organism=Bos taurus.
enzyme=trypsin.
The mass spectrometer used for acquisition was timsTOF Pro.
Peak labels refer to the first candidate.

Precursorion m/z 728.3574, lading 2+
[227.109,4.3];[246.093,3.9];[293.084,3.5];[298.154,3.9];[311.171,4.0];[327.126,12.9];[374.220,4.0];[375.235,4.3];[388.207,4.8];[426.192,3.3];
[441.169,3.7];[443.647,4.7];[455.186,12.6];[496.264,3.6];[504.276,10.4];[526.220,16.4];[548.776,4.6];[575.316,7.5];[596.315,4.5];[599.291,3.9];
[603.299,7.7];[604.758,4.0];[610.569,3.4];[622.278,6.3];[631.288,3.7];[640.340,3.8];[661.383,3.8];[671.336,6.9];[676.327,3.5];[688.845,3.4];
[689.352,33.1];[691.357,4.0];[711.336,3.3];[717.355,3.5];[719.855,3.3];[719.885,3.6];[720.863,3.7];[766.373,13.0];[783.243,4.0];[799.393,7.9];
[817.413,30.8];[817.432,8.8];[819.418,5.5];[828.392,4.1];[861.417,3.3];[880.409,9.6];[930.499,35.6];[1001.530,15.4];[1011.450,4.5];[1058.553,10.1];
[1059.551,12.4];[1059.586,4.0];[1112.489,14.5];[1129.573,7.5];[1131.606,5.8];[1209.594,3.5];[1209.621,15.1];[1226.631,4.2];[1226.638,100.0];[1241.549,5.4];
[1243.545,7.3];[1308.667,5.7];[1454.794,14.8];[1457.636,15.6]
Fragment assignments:
375.235 y3
504.276 y4
575.316 y5
689.352 y6
817.413 y7
930.499 y8
1001.530 y9
1058.553 y10
1129.573 y11
1226.638 y12
671.336 y13++
327.126 b3
455.186 b5
526.220 b6
799.393 y7-H2O
1209.621 y12-NH3
622.278 b7-NH3
719.855 parent-NH3++
1059.551 y10 M+1
Sequences that fit:
1. NDPAGAIQNAESLR [99%]
Chemical formula: C59H98N20O23
Calculated monoisotopic mass: 1454.7114 Da
Intensity explained: 59%
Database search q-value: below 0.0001
Source protein: Mitochondrial chaperone BCS1 (BCS1L, Q5E9H5)
Position in protein: 405-418
Taxon: Bos taurus
Precursor neutral mass: 1454.700 Da